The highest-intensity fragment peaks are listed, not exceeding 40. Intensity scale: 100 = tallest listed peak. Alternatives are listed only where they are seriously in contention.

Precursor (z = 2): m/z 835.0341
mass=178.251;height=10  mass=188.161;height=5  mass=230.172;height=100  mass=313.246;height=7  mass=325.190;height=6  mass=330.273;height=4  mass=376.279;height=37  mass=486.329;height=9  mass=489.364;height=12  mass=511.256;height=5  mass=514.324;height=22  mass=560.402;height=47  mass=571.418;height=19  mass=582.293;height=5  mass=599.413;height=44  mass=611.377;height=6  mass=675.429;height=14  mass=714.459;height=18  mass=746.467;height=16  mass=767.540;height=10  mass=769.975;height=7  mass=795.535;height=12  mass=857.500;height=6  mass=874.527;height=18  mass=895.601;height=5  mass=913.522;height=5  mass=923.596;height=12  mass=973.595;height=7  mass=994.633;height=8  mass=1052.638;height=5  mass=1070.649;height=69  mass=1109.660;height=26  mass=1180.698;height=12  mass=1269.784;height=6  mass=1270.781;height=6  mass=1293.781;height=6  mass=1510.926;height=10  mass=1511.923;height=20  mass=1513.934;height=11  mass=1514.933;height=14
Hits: {"IQK(tmt)PVQADALK(tmt)": "99%"}
PTMs: a TMT 6/10/11-plex tag on K3 and a TMT 6/10/11-plex tag on K11
Intensity explained: 81%
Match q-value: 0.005
Source protein: Putative cell wall binding repeat 2-containing protein (Dhaf_4483, B8FWI6)
Neutral mass: 1668.054 Da
Order taken from the database: I1-Q2
Explained peaks:
230.17 → cleaved tag
1070.65 → y8
560.40 → y3
599.41 → b3
376.28 → y1
1109.66 → b8
571.42 → a3
874.53 → y6
714.46 → y9^2
746.47 → y5
675.43 → y4
795.54 → b5
1180.70 → b9
923.60 → b6
489.36 → y2
767.54 → a5
486.33 → internal QK(tmt)
994.63 → b7
973.60 → y7
769.98 → y10-NH3^2
325.19 → internal PVQ
857.50 → y6-NH3
1293.78 → b10
1052.64 → y8-H2O
511.26 → internal PVQAD
582.29 → internal PVQADA
895.60 → a6

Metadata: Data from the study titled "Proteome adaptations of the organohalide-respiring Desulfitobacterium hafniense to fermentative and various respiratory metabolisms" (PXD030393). The sample under study is from Desulfitobacterium hafniense DCB-2. Sample conditions: strain: DCB-2; material: cells; extract: OFF-Gel peptide fraction; fraction: 10. The protease here was trypsin. For these measurements the instrument was Orbitrap Fusion Lumos and fragmentation was done by HCD.